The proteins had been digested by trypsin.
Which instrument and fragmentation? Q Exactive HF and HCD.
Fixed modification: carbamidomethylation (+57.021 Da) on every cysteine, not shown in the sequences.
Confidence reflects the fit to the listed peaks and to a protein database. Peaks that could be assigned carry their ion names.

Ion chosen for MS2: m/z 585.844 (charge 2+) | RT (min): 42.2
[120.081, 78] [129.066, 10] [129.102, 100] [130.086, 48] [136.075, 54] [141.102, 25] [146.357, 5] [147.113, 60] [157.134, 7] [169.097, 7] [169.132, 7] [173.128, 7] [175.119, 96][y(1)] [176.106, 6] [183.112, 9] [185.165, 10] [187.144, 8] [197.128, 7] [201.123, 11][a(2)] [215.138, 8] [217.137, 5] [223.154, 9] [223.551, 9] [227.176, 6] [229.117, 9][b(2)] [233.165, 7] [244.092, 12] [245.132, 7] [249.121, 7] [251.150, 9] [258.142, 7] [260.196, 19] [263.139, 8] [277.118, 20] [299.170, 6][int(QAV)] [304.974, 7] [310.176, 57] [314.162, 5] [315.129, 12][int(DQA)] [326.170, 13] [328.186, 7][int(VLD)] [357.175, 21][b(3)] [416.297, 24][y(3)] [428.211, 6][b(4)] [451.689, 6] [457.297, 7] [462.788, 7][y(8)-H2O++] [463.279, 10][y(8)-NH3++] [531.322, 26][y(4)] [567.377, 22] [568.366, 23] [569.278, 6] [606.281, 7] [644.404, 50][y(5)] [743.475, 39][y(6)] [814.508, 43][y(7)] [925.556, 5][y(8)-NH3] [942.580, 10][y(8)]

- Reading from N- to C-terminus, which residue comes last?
  Residue: arginine (R).

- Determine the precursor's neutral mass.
  A neutral mass of 1169.673 Da follows from (m/z − 1.00728) × 2.

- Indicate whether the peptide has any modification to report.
  Modifications to report: none.

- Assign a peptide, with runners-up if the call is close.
  LDQAVLDLKR - 0.99

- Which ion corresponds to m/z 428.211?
  The m/z 428.211 peak is b(4), meaning the first 4 residues (LDQA), charge 1+.

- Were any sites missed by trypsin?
  1 in total, after K9.